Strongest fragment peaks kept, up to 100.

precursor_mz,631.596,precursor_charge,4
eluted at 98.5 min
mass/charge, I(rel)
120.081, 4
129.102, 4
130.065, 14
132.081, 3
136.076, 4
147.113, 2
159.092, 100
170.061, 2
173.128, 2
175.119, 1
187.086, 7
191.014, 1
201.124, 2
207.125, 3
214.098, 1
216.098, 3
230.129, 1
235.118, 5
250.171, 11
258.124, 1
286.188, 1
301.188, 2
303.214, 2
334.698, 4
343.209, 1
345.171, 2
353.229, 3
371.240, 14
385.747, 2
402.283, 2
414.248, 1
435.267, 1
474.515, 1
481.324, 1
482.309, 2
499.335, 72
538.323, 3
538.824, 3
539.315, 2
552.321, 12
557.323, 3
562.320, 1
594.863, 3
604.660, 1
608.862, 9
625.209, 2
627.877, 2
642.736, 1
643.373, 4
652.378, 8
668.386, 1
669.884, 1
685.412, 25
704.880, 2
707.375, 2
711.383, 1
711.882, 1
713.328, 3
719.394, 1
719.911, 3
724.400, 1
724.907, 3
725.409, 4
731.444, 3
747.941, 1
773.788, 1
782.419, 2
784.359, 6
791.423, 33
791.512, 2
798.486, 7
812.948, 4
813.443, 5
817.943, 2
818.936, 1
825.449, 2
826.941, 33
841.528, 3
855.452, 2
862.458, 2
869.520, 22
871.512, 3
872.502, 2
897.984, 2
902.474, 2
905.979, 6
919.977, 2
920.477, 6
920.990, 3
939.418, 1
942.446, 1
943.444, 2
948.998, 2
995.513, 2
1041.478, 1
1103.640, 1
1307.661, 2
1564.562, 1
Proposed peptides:
#1 GSLRISALAPHLSYDAWWPVRK: confident
Mods: none
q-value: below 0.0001
Order taken from the database: G1-R4, I5-A7, P10-H11, Y14-D15
Annotation: y1 at 147.113; y2 at 303.214; y3 at 402.283; y4 at 499.335; y4²⁺ at 250.171; y10 at 1307.661; b4 at 414.248; b7²⁺ at 343.209; b8 at 798.486; b9 at 869.520; b9²⁺ at 435.267; b11 at 1103.640; b11²⁺ at 552.321; b12²⁺ at 608.862; b13²⁺ at 652.378; b15²⁺ at 791.423; b16²⁺ at 826.941; b17²⁺ at 919.977; y1-H2O at 129.102; y2-NH3 at 286.188; y4-H2O at 481.324; y4-NH3 at 482.309; y5-NH3 at 668.386; y5-NH3²⁺ at 334.698; y13-H2O²⁺ at 818.936; b13-H2O²⁺ at 643.373; b14-H2O²⁺ at 724.907; b15-H2O²⁺ at 782.419; b16-H2O²⁺ at 817.943; a9 at 841.528; int(SL-CO) at 173.128; int(SL) at 201.124; int(PH-CO) at 207.125; int(AW-CO) at 230.129; int(PH) at 235.118; int(AW) at 258.124; int(PVR) at 353.229; int(PHLSYD) at 713.328; imm. Y at 136.076; imm. W at 159.092; b14-H2O²⁺ M+1 at 725.409

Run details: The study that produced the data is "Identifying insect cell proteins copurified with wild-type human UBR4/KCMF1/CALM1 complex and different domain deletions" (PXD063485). The origin of the sample is Trichoplusia ni. Recorded for this sample: strain: High Five cells; material: purified recombinant human UBR4/KCMF1/CALM1 complex with copurified insect proteins; extract: HisTrap affinity and size-exclusion purification. The sample was digested using trypsin. The mass spectrometer used was Orbitrap Exploris 480, with HCD as the fragmentation method.